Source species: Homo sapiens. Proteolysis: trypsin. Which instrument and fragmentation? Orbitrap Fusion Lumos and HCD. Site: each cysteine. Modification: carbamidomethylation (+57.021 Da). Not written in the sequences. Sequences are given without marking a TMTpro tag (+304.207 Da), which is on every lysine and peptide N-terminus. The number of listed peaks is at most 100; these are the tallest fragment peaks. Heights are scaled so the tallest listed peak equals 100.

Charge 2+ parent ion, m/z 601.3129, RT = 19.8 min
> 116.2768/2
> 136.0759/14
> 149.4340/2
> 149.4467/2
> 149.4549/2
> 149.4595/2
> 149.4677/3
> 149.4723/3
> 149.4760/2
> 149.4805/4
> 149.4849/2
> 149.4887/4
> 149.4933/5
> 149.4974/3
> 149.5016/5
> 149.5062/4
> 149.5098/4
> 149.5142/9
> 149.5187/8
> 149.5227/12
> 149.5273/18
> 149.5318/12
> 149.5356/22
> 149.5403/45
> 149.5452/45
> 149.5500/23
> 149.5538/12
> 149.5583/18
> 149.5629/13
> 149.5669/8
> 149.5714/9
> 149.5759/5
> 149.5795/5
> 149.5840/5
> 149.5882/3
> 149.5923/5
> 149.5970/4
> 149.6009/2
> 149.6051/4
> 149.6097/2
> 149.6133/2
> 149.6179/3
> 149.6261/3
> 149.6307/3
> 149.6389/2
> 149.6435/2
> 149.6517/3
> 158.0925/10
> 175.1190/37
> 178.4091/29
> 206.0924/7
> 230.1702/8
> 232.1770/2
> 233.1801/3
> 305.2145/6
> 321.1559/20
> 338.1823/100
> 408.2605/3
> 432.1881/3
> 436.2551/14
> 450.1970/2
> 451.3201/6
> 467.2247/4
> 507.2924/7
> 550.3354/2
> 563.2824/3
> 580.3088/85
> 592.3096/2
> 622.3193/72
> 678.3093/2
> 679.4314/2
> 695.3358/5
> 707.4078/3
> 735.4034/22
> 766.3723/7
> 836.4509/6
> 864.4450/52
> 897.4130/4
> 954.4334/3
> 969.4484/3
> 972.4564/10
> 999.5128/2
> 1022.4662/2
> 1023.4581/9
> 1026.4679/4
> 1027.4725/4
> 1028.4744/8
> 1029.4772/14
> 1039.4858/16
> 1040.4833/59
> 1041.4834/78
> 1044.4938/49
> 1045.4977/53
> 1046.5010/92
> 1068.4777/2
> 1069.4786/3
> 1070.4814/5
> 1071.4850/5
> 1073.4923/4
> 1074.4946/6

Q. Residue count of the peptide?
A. Peptide length = 7 residues.

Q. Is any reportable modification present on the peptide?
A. Nope.

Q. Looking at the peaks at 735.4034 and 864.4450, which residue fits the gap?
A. The distance between the peaks is 129.0416, which fits the residue mass of glutamate (E), 129.0426.

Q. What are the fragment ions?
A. {"175.12": "y1 +R", "338.18": "y2 +Y", "467.22": "y3 +E", "580.31": "y4 +I", "695.34": "y5 +D", "766.37": "y6 +A", "436.26": "b1 +M", "507.29": "b2 +A", "622.32": "b3 +D", "735.40": "b4 +I", "864.45": "b5 +E", "158.09": "y1-NH3", "321.16": "y2-NH3", "450.20": "y3-NH3", "563.28": "y4-NH3", "678.31": "y5-NH3", "408.26": "a1", "707.41": "a4", "836.45": "a5", "592.31": "precursor-H2O++", "136.08": "imm. Y", "305.21": "cleaved tag"}

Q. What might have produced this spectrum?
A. MADIEYR (confidence 99%)

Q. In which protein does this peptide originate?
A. Replication factor C subunit 5 (RFC5, P40937), residues 305 to 311.

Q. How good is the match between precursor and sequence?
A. The deviation from the calculated m/z of 601.3140 is -1.7 ppm.

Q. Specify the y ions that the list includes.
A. y1, y2, y3, y4, y5 and y6.

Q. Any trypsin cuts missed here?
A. Missed cleavages: none.